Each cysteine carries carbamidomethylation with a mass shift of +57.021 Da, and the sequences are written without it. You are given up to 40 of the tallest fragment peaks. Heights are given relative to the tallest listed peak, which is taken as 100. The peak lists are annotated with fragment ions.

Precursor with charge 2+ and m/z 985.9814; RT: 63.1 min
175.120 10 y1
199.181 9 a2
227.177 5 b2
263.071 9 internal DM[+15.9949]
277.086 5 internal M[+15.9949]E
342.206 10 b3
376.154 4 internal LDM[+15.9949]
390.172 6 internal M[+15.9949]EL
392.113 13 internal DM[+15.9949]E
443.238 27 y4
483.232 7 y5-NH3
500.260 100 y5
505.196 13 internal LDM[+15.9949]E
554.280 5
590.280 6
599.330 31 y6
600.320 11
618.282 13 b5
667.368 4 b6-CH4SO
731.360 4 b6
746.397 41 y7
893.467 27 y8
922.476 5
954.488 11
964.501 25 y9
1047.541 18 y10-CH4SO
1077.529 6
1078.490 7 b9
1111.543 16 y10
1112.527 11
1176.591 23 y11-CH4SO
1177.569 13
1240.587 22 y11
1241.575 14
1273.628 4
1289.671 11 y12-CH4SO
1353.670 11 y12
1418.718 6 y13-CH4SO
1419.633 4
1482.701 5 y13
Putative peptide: LLDM[+15.9949]ELEM[+15.9949]AFFVGPGNR
Est. probability: 0.99
Modified residues: oxidation on M4 and oxidation on M8
Formula: C87H135N21O27S2
Mass error: +10.4 ppm
Explained intensity: 84%
Cleavages seen: 13 of 16
Taxon: Homo sapiens
Neutral mass: 1969.948 Da

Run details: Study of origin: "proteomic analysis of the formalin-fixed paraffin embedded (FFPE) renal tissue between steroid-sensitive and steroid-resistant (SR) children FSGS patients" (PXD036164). The sample was taken from Homo sapiens. Sample conditions: material: kidney biopsy, formalin-fixed paraffin-embedded; clinical group: focal segmental glomerulosclerosis (children). Protease for the digest: trypsin. The fragmentation method was HCD, and the measurements were made on Q Exactive HF.